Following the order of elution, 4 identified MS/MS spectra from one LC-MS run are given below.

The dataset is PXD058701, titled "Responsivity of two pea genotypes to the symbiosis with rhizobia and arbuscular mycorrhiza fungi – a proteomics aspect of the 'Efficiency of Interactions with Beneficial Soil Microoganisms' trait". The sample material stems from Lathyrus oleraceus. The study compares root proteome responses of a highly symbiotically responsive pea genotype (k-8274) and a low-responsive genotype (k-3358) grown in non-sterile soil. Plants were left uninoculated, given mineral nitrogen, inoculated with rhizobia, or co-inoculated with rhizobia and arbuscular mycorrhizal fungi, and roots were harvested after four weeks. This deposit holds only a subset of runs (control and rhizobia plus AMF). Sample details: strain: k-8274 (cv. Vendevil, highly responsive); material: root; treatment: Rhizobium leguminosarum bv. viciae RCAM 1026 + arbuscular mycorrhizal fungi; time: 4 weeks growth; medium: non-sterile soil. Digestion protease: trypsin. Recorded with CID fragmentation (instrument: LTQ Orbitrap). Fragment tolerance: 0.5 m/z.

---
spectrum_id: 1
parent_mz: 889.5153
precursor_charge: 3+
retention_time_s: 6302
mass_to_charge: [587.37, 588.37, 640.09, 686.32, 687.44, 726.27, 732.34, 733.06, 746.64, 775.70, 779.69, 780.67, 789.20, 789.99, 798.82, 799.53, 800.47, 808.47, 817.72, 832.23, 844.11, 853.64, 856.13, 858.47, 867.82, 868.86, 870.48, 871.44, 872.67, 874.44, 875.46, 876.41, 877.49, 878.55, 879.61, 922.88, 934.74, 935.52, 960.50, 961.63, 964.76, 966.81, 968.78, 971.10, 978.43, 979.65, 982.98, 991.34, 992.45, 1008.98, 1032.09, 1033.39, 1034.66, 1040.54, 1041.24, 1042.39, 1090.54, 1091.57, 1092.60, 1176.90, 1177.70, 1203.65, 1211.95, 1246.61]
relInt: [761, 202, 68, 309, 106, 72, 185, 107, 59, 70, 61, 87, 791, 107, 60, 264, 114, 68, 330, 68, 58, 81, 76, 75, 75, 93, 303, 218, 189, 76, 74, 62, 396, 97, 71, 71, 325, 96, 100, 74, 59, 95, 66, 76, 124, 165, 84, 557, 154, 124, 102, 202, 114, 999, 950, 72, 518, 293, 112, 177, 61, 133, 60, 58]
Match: AKDPVRVLVTGAAGQIGYALVPMIAR (confidence 0.90)
Theoretical neutral mass: 2665.5102 Da; Order taken from the database: A1-D3, P4-V9, T10-A13, G14-Q15, P22-A25
Peak annotations: 587.37 y5 | 588.37 y5 13C | 640.09 b13 2+ | 686.32 y6 | 687.44 y6 13C | 732.34 b15 2+ | 789.20 b16 2+ | 799.53 y7 | 800.47 y7 13C | 817.72 b17 2+ | 870.48 y8 | 871.44 y8 13C | 934.74 b19 2+ | 960.50 b9-H2O | 978.43 b9 | 991.34 b20 2+ | 1033.39 y9 | 1040.54 b21 2+ | 1090.54 y10 | 1091.57 y10 13C | 1176.90 y23 2+ | 1203.65 y11 | 1246.61 b25 2+

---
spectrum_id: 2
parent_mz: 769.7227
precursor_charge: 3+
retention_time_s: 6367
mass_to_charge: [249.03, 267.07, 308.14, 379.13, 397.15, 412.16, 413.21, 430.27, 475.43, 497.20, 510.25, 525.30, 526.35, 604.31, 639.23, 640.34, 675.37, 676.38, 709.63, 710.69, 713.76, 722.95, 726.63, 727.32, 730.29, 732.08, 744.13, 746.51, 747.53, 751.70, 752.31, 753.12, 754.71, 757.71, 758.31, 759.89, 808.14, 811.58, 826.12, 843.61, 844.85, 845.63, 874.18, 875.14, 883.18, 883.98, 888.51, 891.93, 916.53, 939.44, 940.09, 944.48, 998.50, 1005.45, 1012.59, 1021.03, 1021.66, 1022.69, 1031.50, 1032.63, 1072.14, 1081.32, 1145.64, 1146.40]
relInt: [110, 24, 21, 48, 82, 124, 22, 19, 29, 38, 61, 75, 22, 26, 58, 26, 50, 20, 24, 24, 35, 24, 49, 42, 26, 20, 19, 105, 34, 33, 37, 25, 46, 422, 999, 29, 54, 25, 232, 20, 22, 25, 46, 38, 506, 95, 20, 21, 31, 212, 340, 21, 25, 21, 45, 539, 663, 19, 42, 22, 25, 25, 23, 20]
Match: EHYLNTEEFIDAVAAELKSK (confidence 0.99)
Theoretical neutral mass: 2306.1430 Da; Order taken from the database: E1-H2, E7-I10, L17-K20
Peak annotations: 249.03 b2-H2O | 267.07 b2 | 412.16 b3-H2O | 413.21 b3-H2O 13C | 430.27 b3 | 475.43 y4 | 525.30 b4-H2O | 526.35 b4-H2O 13C | 604.31 y5 | 675.37 y6 | 676.38 y6 13C | 746.51 y7 | 747.53 y7 13C | 758.31 b6 | 826.12 y15 2+ | 845.63 y8 | 883.18 y16 2+ | 916.53 y9 | 939.44 y17 2+ | 1021.03 y18 2+ | 1031.50 y10 | 1032.63 y10 13C

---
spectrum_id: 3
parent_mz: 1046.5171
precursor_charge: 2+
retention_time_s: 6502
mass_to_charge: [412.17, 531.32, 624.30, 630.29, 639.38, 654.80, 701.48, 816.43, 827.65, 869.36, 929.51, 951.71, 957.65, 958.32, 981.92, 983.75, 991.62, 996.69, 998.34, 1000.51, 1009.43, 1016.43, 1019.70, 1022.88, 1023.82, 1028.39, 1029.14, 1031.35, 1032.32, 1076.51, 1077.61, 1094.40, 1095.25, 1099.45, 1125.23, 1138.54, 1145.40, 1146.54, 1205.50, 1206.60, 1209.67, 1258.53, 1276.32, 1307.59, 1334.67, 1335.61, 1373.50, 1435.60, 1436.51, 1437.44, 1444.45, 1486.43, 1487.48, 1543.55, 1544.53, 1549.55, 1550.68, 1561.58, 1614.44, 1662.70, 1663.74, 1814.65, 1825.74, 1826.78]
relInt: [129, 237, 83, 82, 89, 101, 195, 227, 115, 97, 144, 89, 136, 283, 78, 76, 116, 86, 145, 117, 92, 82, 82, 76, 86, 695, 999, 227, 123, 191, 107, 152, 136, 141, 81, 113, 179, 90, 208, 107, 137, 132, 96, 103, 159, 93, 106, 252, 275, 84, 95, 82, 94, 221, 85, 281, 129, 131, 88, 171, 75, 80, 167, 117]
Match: EHYLNTEEFIDAVAAELK (confidence 0.99)
Theoretical neutral mass: 2091.0161 Da; Order taken from the database: A14-K18
Peak annotations: 412.17 b3-H2O | 531.32 y5 | 630.29 y6 | 701.48 y7 | 816.43 y8 | 869.36 b7-H2O | 929.51 y9 | 981.92 y17 2+ | 998.34 b8-H2O | 1016.43 b8 | 1076.51 y10 | 1077.61 y10 13C | 1145.40 b9-H2O | 1146.54 b9-H2O 13C | 1205.50 y11 | 1206.60 y11 13C | 1258.53 b10-H2O | 1276.32 b10 | 1334.67 y12 | 1335.61 y12 13C | 1373.50 b11-H2O | 1435.60 y13 | 1436.51 y13 13C | 1444.45 b12-H2O | 1543.55 b13-H2O | 1544.53 b13-H2O 13C | 1549.55 y14 | 1550.68 y14 13C | 1561.58 b13 | 1662.70 y15 | 1663.74 y15 13C | 1814.65 b16-H2O | 1825.74 y16 | 1826.78 y16 13C

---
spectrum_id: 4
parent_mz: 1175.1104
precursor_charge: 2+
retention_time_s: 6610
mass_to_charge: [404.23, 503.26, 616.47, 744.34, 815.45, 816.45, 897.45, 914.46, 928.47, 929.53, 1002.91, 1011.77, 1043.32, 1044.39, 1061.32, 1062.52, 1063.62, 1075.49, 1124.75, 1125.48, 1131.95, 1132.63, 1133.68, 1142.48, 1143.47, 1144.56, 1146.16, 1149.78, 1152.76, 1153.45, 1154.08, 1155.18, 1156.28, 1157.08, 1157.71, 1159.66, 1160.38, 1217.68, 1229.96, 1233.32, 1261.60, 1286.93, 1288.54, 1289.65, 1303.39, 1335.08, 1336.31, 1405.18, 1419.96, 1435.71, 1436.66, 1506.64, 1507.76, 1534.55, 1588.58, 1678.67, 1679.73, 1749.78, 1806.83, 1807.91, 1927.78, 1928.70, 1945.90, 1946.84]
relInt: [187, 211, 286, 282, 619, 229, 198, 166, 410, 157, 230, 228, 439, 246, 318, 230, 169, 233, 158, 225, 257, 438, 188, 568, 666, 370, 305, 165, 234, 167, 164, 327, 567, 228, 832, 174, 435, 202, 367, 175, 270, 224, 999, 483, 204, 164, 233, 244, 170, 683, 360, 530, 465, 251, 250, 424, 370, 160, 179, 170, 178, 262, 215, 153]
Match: LVDTNGAGDAFVGGFLAQLVQEK (confidence 0.99)
Theoretical neutral mass: 2348.2012 Da; Organism: Pisum sativum; Order taken from the database: L1-D3, T4-N5, G8-D9, Q21-K23
Peak annotations: 404.23 y3 | 503.26 y4 | 616.47 y5 | 744.34 y6 | 815.45 y7 | 816.45 y7 13C | 897.45 b10-NH3 | 914.46 b10 | 928.47 y8 | 929.53 y8 13C | 1011.77 y20 2+ | 1043.32 b11-H2O | 1061.32 b11 | 1075.49 y9 | 1132.63 y10 | 1133.68 y10 13C | 1142.48 b12-H2O | 1143.47 b12-NH3 | 1144.56 b12-NH3 13C | 1160.38 b12 | 1217.68 b13 | 1288.54 y12 | 1289.65 y12 13C | 1435.71 y13 | 1436.66 y13 13C | 1506.64 y14 | 1507.76 y14 13C | 1534.55 b16 | 1588.58 b17-NH3 | 1678.67 y16 | 1679.73 y16 13C | 1749.78 y17 | 1806.83 y18 | 1807.91 y18 13C | 1927.78 b20-H2O | 1945.90 b20 | 1946.84 b20 13C